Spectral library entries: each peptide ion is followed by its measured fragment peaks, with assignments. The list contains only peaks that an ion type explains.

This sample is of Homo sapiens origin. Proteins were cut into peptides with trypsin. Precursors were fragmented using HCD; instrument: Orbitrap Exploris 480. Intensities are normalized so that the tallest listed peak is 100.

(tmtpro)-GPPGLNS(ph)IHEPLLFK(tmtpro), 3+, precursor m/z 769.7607
110.071|100 H immonium
120.081|13 F immonium
183.150|14 internal PL-CO
195.114|9 internal PP
211.145|8 internal PL
267.109|18 internal HE
305.215|18 intact tag
362.235|21 b1
451.320|61 y1
580.330|27 b9-H3PO4^2
598.389|50 y2
613.363|22 b4
629.321|9 b9^2
644.852|29 b10-H3PO4^2
698.454|10 a5
711.473|30 y3
726.447|32 b5
824.559|13 y4
840.490|17 b6
909.512|31 b7-H3PO4
921.610|96 y5
1022.595|46 b8-H3PO4
1050.654|10 y6
How sure: 0.99

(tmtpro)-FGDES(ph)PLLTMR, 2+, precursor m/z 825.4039
120.081|55 F immonium
175.119|59 y1
305.214|63 intact tag
407.205|45 y3
452.283|34 b1
520.290|23 y4
624.329|43 b3
730.427|100 y6
822.394|57 b5-H3PO4
928.497|44 y8-H3PO4
How sure: 0.99

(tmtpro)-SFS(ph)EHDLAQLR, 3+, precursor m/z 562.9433
110.071|100 H immonium
120.081|11 F immonium
158.093|6 y1-NH3
175.119|21 y1
253.093|9 internal HD
288.203|4 y2
305.215|9 intact tag
364.251|5 a1
392.246|14 b1
416.263|10 y3
426.738|9 y7^2
437.724|11 b5-H3PO4^2
487.298|29 y4
495.236|49 b6-H3PO4^2
525.771|4 y9-H3PO4^2
530.284|15 precursor-H3PO4^3
539.315|7 b2
551.777|8 b7-H3PO4^2
600.383|56 y5
608.337|10 b3-H3PO4
715.410|73 y6
737.379|49 b4-H3PO4
852.470|18 y7
1050.536|4 y9-H3PO4
1197.600|9 y10-H3PO4
How sure: 0.99

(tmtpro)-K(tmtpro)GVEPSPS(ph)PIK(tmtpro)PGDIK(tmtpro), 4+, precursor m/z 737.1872
305.215|19 intact tag
433.310|10 y1-H2O
447.307|13 b3^2
451.320|27 y1
511.828|47 b4^2
564.404|29 y2
594.866|9 b6-H2O^2
603.871|24 b6^2
633.407|19 y6^2
643.447|11 internal PIK(tmtpro)
686.908|27 b8-H3PO4^2
712.692|17 precursor-H3PO4^4
712.942|22 precursor-H3PO4^4 13C
833.506|100 y5
893.609|7 b3
913.554|9 y12-H3PO4^2
1022.649|25 b4
1206.733|12 b6
How sure: 0.95

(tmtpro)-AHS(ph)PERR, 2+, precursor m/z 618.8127
175.119|32 y1
331.221|6 y2
348.258|4 a1
376.252|9 b1
482.768|8 b6-H3PO4^2
485.318|6 a2
513.310|5 b2
557.317|5 y4
569.825|100 precursor-H3PO4^2
582.331|12 b3-H3PO4
How sure: 0.98